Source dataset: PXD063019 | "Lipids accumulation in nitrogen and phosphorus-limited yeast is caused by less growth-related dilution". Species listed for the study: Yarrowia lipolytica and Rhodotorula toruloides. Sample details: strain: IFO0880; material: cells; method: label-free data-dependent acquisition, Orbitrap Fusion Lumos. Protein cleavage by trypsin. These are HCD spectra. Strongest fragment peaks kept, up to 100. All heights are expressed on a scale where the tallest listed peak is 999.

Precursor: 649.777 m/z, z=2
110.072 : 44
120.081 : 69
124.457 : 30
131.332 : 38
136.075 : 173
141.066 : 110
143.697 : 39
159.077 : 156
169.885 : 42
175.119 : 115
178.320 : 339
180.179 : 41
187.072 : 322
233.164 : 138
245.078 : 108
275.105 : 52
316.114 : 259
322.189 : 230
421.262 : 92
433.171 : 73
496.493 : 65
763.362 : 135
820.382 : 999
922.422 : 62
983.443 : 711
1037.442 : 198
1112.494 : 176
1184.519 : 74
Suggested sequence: ADEYGNC[+125.0477]VFR
Confidence: very high
Modifications: N-ethylmaleimide on C7 | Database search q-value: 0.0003 | Precursor neutral mass: 1297.539 Da
Annotation:
m/z 120.081: F immonium
m/z 136.075: Y immonium
m/z 159.077: a(2)
m/z 175.119: y(1)
m/z 187.072: b(2)
m/z 245.078: int(DE)
m/z 316.114: b(3)
m/z 322.189: y(2)
m/z 421.262: y(3)
m/z 763.362: y(5)
m/z 820.382: y(6)
m/z 983.443: y(7)
m/z 1112.494: y(8)